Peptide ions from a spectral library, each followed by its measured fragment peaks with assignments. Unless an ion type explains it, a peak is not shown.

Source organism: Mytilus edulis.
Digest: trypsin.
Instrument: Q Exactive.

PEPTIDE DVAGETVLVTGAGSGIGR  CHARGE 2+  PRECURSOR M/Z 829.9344
[158.092, 0.07] <y1-17> / [175.118, 0.20] <y1> / [187.071, 0.05] <GE internal> / [187.106, 0.23] <a2> / [215.100, 0.07] <b2> /
[216.097, 0.04] <AGS internal> / [232.139, 0.07] <y2> / [258.108, 0.05] <AGE internal> / [286.140, 0.06] <b3> / [357.173, 0.04] <VAGE internal> /
[472.198, 0.05] <b5> / [546.294, 0.12] <y6> / [555.239, 0.16] <b6-18> / [654.304, 0.13] <b7-18> / [674.358, 0.42] <y8> /
[775.401, 0.88] <y9> / [821.417, 0.06] <prec-17(2+)> / [874.472, 0.63] <y10> / [987.554, 1.00] <y11> / [1086.627, 0.32] <y12> /
[1187.672, 0.46] <y13> / [1316.711, 0.04] <y14> / [1373.739, 0.12] <y15> / [1444.772, 0.05] <y16>
Match confidence: 0.90

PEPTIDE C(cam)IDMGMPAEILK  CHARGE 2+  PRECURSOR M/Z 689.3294
[102.055, 0.06] <imm(E)> / [129.102, 0.17] <y1-18> / [130.086, 0.06] <y1-17> / [133.043, 0.19] <a1> / [141.102, 0.05] <PA-28 internal> /
[147.112, 0.11] <y1> / [169.096, 0.07] <PA internal> / [201.087, 0.02] <AE internal> / [201.104, 0.10] <MP-28 internal> / [219.079, 0.02] <DM-28 internal> /
[229.099, 0.11] <MP internal> / [246.126, 1.00] <a2> / [247.073, 0.02] <DM internal> / [260.195, 0.06] <y2> / [274.120, 0.10] <b2> /
[298.138, 0.26] <PAE internal> / [304.095, 0.09] <DMG internal> / [371.138, 0.02] <b3-18> / [373.279, 0.07] <y3> / [389.147, 0.27] <b3> /
[411.223, 0.18] <PAEI internal> / [502.321, 0.05] <y4> / [524.304, 0.05] <PAEIL internal> / [670.411, 0.29] <y6> / [801.448, 0.06] <y7> /
[858.472, 0.12] <y8> / [989.508, 0.07] <y9> / [1104.537, 0.16] <y10> / [1105.546, 0.16] <y10 13C>
Match confidence: 0.99

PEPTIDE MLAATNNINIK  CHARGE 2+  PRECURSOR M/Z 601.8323
[84.081, 0.47] <imm(K-17)> / [86.096, 1.00] <imm(L/I)> / [87.055, 0.06] <imm(N)> / [104.053, 0.29] <imm(M)> / [129.102, 0.62] <y1-18> /
[130.086, 0.19] <y1-17> / [147.112, 0.26] <y1> / [217.136, 0.87] <a2> / [245.130, 0.26] <b2> / [260.197, 0.05] <y2> /
[316.167, 0.12] <b3> / [374.237, 0.15] <y3> / [487.322, 0.05] <y4> / [816.454, 0.06] <y7> / [887.486, 0.07] <y8> /
[958.528, 0.30] <y9>
Match confidence: 0.99

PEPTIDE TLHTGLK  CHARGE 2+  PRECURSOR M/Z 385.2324
[74.061, 0.26] <a1> / [84.081, 0.50] <imm(K-17)> / [86.097, 0.50] <imm(L/I)> / [110.071, 0.60] <imm(H)> / [129.102, 0.44] <y1-18> /
[130.086, 0.31] <y1-17> / [147.113, 0.32] <y1> / [159.076, 0.02] <TG internal> / [187.144, 1.00] <a2> / [215.139, 0.05] <b2> /
[239.113, 0.24] <HT internal> / [251.150, 0.07] <LH internal> / [260.196, 0.05] <y2> / [269.160, 0.10] <y5-18(2+)> / [278.124, 0.02] <HTG-18 internal> /
[278.166, 0.40] <y5(2+)> / [296.135, 0.07] <HTG internal> / [317.218, 0.11] <y3> / [334.186, 0.02] <b3-18> / [334.709, 0.09] <y6(2+)> /
[352.196, 0.11] <b3> / [409.218, 0.18] <LHTG internal> / [418.265, 0.25] <y4> / [492.259, 0.02] <b5-18> / [510.266, 0.06] <b5> /
[537.315, 0.14] <y5-18> / [555.325, 0.39] <y5> / [668.404, 0.02] <y6>
Match confidence: 0.99

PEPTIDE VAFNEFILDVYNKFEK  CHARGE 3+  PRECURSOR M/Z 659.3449
[136.075, 1.00] <imm(Y)> / [143.117, 0.20] <a2> / [147.112, 0.11] <y1> / [171.112, 0.15] <b2> / [391.160, 0.41] <FNE internal> /
[423.223, 0.10] <y3> / [462.196, 0.07] <AFNE internal> / [504.245, 0.06] <NEFI internal> / [538.225, 0.06] <FNEF internal> / [551.318, 0.11] <y4> /
[578.306, 0.06] <y9(2+)> / [665.362, 0.14] <y5> / [708.384, 0.05] <y11(2+)> / [828.422, 0.26] <y6> / [927.491, 0.18] <y7> /
[1138.578, 0.06] <y9-17> / [1155.597, 0.58] <y9> / [1268.685, 0.20] <y10> / [1415.761, 0.09] <y11> / [1416.755, 0.11] <y11 13C>
Match confidence: 0.99